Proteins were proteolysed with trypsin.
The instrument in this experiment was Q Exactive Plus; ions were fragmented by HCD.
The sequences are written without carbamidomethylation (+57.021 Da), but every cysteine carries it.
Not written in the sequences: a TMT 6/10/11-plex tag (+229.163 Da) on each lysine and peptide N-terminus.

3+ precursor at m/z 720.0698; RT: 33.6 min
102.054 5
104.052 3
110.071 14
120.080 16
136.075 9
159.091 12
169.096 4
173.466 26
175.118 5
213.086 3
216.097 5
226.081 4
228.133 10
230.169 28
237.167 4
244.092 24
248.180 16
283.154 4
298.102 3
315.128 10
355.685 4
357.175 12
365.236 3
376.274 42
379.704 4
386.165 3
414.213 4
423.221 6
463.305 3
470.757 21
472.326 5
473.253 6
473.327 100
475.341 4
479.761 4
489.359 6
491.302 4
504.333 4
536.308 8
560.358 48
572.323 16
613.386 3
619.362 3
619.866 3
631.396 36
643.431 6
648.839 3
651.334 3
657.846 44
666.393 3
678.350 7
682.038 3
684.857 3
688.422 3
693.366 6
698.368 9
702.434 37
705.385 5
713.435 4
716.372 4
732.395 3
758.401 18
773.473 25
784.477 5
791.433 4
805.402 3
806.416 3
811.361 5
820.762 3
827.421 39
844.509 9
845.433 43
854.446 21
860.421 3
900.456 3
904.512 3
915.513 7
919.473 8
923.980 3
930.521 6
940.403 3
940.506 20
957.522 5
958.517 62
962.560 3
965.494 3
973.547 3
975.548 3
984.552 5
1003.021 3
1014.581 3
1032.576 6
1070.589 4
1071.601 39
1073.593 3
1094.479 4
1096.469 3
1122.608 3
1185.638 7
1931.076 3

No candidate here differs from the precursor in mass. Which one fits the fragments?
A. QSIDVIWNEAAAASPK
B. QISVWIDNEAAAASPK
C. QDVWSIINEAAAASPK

(C)
Matched ions (b and y): 11 for A, 11 for B and 16 for C.

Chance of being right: 0.99
Peaks accounted for:
473.327	y2+
958.517	b6+
560.358	y3+
845.433	b5+
376.274	y1+
1071.601	b7+
827.421	b5-H2O+
702.434	y5+
631.396	y4+
230.169	whole tag
773.473	y6+
244.092	internal NE
940.506	b6-H2O+
758.401	b4+
572.323	b3+
159.091	immonium W
357.175	internal INE
315.128	internal NEA
228.133	internal IN
844.509	y7+
1185.638	b8+
930.521	a6+
473.253	b2+
102.054	immonium E
216.097	internal NE-CO
237.167	y2++
226.081	internal NE-H2O
973.547	y8+
613.386	y4-H2O+
386.165	internal NEAA